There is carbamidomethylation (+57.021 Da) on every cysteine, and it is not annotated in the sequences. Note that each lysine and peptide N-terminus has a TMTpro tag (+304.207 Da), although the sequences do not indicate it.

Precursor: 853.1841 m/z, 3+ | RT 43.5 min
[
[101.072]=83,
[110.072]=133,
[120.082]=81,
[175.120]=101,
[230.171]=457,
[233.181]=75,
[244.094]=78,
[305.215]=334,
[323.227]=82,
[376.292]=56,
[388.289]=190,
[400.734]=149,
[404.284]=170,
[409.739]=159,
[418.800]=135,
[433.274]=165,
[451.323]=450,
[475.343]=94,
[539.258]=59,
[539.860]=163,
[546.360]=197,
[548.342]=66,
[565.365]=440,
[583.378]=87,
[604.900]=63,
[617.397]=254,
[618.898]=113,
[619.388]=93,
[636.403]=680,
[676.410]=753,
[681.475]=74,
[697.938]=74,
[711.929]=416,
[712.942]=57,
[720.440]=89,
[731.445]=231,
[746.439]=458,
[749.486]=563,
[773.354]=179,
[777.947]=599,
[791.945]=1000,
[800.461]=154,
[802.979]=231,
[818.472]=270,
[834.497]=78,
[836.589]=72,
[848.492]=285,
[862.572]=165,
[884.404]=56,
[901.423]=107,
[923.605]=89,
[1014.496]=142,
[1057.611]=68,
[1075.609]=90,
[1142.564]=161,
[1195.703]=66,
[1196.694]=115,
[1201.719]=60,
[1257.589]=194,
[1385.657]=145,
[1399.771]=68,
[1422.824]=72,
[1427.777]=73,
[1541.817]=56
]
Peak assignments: 451.323 is y1 | 565.365 is y2 | 636.403 is y3 | 749.486 is y4 | 862.572 is y5 | 404.284 is b1 | 836.589 is b2 | 418.800 is b2²⁺ | 475.343 is b3²⁺ | 539.860 is b4²⁺ | 583.378 is b5²⁺ | 618.898 is b6²⁺ | 676.410 is b7²⁺ | 711.929 is b8²⁺ | 791.945 is b9²⁺ | 848.492 is b10²⁺ | 548.342 is y2-NH3 | 376.292 is a1 | 305.215 is intact tag
Leading candidate: VKIESADACLILANK (99%)
Modifications: only the fixed ones
Chemical formula: C95[13C]21H200N22[15N]6O32S
Calculated mass: 2556.5131 Da
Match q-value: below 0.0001
Neutral mass: 2556.530 Da
Order taken from the database: none
Probably mixed in: QLANSLSGVQNQLQSFNSYR/3 at m/z 853.45, with 175.120 is y1 | 539.258 is y4 | 546.360 is b2 | 617.397 is b3 | 731.445 is b4 | 818.472 is b5 | 901.423 is y7 | 1075.609 is b8 | 1142.564 is y9

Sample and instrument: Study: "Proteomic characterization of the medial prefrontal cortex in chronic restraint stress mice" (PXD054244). Species of origin: Mus musculus. Protease for the digest: trypsin. Acquisition instrument: Orbitrap Fusion Lumos.